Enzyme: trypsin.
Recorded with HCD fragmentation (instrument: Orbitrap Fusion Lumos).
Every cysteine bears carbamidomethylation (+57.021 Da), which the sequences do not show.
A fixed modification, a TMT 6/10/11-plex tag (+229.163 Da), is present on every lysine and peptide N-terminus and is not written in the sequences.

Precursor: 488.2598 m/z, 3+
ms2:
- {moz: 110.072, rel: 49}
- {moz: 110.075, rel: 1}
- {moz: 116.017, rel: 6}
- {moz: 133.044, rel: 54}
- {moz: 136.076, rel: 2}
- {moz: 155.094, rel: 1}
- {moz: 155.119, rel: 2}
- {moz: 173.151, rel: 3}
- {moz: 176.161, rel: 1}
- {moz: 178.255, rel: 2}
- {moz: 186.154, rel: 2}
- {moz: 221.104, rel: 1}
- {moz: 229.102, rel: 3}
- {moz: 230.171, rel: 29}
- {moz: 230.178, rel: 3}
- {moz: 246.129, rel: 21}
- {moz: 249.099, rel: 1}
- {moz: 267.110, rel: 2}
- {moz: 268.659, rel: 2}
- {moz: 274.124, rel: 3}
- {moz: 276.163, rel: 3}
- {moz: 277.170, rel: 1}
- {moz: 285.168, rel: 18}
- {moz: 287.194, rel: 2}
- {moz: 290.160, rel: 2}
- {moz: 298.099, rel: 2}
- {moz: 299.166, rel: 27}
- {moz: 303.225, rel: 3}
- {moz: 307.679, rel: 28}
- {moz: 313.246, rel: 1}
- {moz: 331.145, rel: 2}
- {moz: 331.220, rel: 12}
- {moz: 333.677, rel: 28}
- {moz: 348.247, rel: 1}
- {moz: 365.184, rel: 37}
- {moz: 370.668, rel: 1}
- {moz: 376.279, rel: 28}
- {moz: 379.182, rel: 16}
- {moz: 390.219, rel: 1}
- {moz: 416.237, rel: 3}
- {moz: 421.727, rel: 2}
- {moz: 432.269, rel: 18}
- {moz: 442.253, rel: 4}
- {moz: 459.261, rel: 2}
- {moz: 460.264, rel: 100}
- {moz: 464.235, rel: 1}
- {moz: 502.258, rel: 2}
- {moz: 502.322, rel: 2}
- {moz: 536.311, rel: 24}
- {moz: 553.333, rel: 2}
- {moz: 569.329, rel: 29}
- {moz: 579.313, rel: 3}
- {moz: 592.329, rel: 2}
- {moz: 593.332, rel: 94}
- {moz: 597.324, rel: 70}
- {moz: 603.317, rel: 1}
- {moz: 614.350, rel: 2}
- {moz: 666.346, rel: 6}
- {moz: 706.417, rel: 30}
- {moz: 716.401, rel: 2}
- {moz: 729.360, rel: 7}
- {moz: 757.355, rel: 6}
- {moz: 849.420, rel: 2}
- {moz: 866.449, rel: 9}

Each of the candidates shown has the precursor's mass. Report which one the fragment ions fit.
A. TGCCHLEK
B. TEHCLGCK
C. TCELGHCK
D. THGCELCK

Candidate B, TEHCLGCK. b and y ions that find a matching peak: 2 for A, 14 for B, 5 for C and 5 for D.

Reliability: secure, 99%
Fragment matches: 460.264 is b2, 593.332 is y3, 597.324 is b3, 133.044 is imm. C(cam), 110.072 is imm. H, 706.417 is y4, 569.329 is a3, 230.171 is whole tag, 376.279 is y1, 299.166 is b3^2+, 536.311 is y2, 246.129 is int CL-CO, 432.269 is a2, 379.182 is b4^2+, 331.220 is b1, 866.449 is y5, 729.360 is a4, 757.355 is b4, 442.253 is b2-H2O, 303.225 is a1, 579.313 is b3-H2O, 274.124 is int CL, 331.145 is int CLG, 290.160 is b3-H2O^2+, 268.659 is y2^2+, 298.099 is int HC, 502.258 is y6^2+, 267.110 is int EH, 849.420 is y5-NH3, 249.099 is int EH-H2O, 464.235 is b6^2+